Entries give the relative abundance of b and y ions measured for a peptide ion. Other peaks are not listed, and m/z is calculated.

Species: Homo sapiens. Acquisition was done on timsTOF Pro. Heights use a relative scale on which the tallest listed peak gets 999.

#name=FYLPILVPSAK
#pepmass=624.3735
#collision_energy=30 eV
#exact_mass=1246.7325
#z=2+
peak_mz|Height|Ion
311.139|999|b2+
402.235|461|y4+
424.223|738|b3+
614.387|492|y6+
634.360|307|b5+
727.471|707|y7+
824.524|768|y8+

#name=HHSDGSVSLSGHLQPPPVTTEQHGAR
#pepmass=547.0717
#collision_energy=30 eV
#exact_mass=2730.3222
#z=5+
peak_mz|Height|Ion
275.125|620|b2+
303.178|999|y3+
349.172|290|y6++
362.157|72|b3+
399.696|588|y7++
440.236|411|y4+
477.184|403|b4+
504.231|395|b10++
534.206|338|b5+
548.281|290|y10++
568.295|201|y5+
596.807|451|y11++
621.238|419|b6+
697.338|387|y6+
720.306|72|b7+
798.385|145|y7+
899.433|274|y8+
998.501|540|y9+
1095.554|370|y10+
1192.607|218|y11+

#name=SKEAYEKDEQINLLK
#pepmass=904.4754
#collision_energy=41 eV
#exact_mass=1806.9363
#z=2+
peak_mz|Height|Ion
373.281|999|y3+
487.324|719|y4+
600.408|360|y5+
728.466|939|y6+
1208.543|699|b10+
1321.627|180|b11+
1392.737|939|y11+

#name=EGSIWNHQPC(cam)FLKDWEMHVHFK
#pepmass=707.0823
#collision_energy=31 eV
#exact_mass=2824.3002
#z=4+
peak_mz|Height|Ion
274.103|544|b3+
294.181|777|y2+
387.187|233|b4+
399.708|999|y6++
431.240|888|y3+
530.309|755|y4+
557.269|222|y8++
573.267|300|b5+
605.259|466|b10++
614.782|666|y9++
667.367|400|y5+
678.830|244|y10++
735.335|555|b12++
735.372|744|y11++
798.408|211|y6+
808.906|289|y12++
856.896|544|b14++
888.921|311|y13++
927.451|100|y7+
937.447|466|y14++
952.427|222|b8+
1070.006|444|y16++
1079.977|333|b17++
1113.530|422|y8+
1127.028|455|y17++
1148.507|611|b18++
1209.511|100|b10+
1228.557|100|y9+

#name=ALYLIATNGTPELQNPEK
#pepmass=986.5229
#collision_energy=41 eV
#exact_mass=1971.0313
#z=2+
peak_mz|Height|Ion
348.192|999|b3+
373.208|112|y3+
461.276|737|b4+
487.251|899|y4+
574.360|712|b5+
615.310|125|y5+
645.397|737|b6+
746.445|549|b7+
917.509|275|b9+
954.489|612|y8+
1018.557|112|b10+
1055.537|112|y9+
1112.558|250|y10+
1226.601|137|y11+
1244.652|887|b12+
1327.649|225|y12+
1398.686|462|y13+
1511.770|412|y14+
1599.838|112|b15+

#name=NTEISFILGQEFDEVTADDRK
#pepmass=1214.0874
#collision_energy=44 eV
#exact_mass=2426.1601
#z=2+
peak_mz|Height|Ion
303.214|826|y2+
418.241|980|y3+
604.305|577|y5+
805.409|480|b7+
933.464|999|y8+
1195.559|173|y10+
1509.682|384|y13+
1623.754|173|b14+

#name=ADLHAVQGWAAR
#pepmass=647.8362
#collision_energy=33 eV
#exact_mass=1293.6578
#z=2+
peak_mz|Height|Ion
437.214|385|b4+
503.272|392|y4+
508.251|851|b5+
560.294|614|y5+
607.320|710|b6+
688.353|511|y6+
735.378|74|b7+
787.421|400|y7+
858.458|999|y8+
978.479|363|b9+
995.517|237|y9+
1108.601|348|y10+